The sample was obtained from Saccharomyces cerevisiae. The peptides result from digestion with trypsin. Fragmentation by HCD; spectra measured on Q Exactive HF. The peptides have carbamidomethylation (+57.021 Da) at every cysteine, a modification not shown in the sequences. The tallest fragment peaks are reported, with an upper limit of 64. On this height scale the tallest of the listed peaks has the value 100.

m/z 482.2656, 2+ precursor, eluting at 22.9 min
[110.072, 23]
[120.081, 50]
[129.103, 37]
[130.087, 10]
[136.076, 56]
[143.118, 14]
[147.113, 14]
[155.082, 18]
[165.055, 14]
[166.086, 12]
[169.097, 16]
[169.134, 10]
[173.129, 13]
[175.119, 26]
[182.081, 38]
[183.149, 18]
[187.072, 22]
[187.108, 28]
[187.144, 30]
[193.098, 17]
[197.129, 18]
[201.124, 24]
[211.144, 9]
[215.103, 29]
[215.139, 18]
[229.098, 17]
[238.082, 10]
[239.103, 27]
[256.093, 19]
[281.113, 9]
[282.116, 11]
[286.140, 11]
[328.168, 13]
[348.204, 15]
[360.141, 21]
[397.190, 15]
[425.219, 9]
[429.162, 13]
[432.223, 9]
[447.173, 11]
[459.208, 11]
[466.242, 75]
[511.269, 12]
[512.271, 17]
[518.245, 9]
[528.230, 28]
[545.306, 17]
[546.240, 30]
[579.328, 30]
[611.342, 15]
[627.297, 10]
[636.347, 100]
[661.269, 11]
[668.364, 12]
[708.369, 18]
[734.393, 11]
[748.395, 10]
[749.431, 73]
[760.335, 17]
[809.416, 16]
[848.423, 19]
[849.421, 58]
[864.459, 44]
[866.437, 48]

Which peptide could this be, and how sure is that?
- VDLGIGAYR	0.99

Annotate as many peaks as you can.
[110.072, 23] ?
[120.081, 50] ?
[129.103, 37] ?
[130.087, 10] ?
[136.076, 56] immonium Y
[143.118, 14] ?
[147.113, 14] ?
[155.082, 18] ?
[165.055, 14] ?
[166.086, 12] ?
[169.097, 16] ?
[169.134, 10] ?
[173.129, 13] ?
[175.119, 26] y1
[182.081, 38] ?
[183.149, 18] ?
[187.072, 22] ?
[187.108, 28] a2
[187.144, 30] ?
[193.098, 17] ?
[197.129, 18] ?
[201.124, 24] ?
[211.144, 9] ?
[215.103, 29] b2
[215.139, 18] ?
[229.098, 17] ?
[238.082, 10] ?
[239.103, 27] ?
[256.093, 19] ?
[281.113, 9] ?
[282.116, 11] ?
[286.140, 11] internal DLG
[328.168, 13] ?
[348.204, 15] ?
[360.141, 21] ?
[397.190, 15] ?
[425.219, 9] ?
[429.162, 13] ?
[432.223, 9] ?
[447.173, 11] ?
[459.208, 11] ?
[466.242, 75] y4
[511.269, 12] ?
[512.271, 17] ?
[518.245, 9] ?
[528.230, 28] ?
[545.306, 17] ?
[546.240, 30] ?
[579.328, 30] y5
[611.342, 15] ?
[627.297, 10] ?
[636.347, 100] y6
[661.269, 11] ?
[668.364, 12] ?
[708.369, 18] ?
[734.393, 11] ?
[748.395, 10] ?
[749.431, 73] y7
[760.335, 17] ?
[809.416, 16] ?
[848.423, 19] ?
[849.421, 58] ?
[864.459, 44] y8
[866.437, 48] ?

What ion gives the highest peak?
m/z 636.347 is labelled y6, which refers to the last 6 residues (GIGAYR), charge 1+.